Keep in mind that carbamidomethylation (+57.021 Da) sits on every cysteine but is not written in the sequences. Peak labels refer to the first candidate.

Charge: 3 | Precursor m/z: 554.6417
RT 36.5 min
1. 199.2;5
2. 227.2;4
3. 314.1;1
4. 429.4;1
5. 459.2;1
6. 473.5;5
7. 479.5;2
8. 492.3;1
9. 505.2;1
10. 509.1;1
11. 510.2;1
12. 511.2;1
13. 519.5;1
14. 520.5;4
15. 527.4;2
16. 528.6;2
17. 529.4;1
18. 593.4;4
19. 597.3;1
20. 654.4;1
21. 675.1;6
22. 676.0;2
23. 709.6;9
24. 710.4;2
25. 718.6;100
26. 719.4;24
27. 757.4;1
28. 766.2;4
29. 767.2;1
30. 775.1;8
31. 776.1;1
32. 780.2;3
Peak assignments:
593.4 → y11++
675.1 → y12++ +Y
718.6 → y13++ +S
775.1 → y14++ +L
199.2 → a2
709.6 → y13-H2O++ or b13++
Interpretation: LLSYEVVADKDGKPK (prob. 99%)
PTMs: none
Formula: C75H124N18O24
Calculated mass: 1660.9036 Da
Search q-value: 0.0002
Taxon: Trypanosoma cruzi
Observed mass: 1660.903 Da
Residues the ladder does not order: E5-K15

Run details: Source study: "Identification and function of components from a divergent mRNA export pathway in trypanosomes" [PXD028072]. Derived from Trypanosoma cruzi Dm28c. Affinity-purified proteins were run into 4–12% NuPAGE gel, silver-stained, excised and digested in-gel with trypsin; peptides were analysed by nano LC-MS/MS on C18 with an Orbitrap (data-dependent CID). Enzymatic digestion was performed using trypsin. The spectra were recorded on LTQ Orbitrap XL ETD. Expect fragment mass errors of up to 0.5 m/z.